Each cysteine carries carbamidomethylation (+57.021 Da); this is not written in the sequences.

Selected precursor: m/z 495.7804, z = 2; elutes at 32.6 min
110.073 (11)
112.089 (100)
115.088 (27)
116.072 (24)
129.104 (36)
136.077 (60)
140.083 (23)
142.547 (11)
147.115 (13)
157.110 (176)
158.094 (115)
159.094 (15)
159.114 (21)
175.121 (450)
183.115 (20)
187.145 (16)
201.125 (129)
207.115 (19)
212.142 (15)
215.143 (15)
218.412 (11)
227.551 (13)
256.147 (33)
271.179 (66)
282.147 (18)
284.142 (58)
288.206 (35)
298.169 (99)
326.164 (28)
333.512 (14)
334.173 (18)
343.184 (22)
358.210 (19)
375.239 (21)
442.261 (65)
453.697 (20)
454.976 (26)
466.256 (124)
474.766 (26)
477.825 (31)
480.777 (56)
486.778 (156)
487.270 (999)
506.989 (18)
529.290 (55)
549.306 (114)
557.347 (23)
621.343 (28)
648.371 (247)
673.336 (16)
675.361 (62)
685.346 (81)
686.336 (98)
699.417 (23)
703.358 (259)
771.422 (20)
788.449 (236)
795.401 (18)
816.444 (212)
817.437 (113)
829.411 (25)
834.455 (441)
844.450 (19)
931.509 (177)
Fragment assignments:
112.089: Imm-R-NH3
157.110: y1-H2O
158.094: y1-NH3
159.094: Imm-W
175.121: y1
183.115: internal SL-H2O
201.125: internal SL
256.147: b4-H2O++
271.179: y2-NH3
288.206: y2
326.164: b2-NH3
358.210: y3-NH3
375.239: y3
442.261: b3
486.778: precursor-H2O++
487.270: precursor-NH3++
529.290: b4
549.306: y5
648.371: y6
675.361: a6
685.346: b6-H2O
686.336: b6-NH3
703.358: b6
788.449: a7
816.444: b7
834.455: y7
Peptide: RWVSSSLR 0.99
Error: +5.6 ppm; Matched intensity: 76%; Cleavages seen: 7 of 7

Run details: This one is from Homo sapiens. Frag. method: HCD.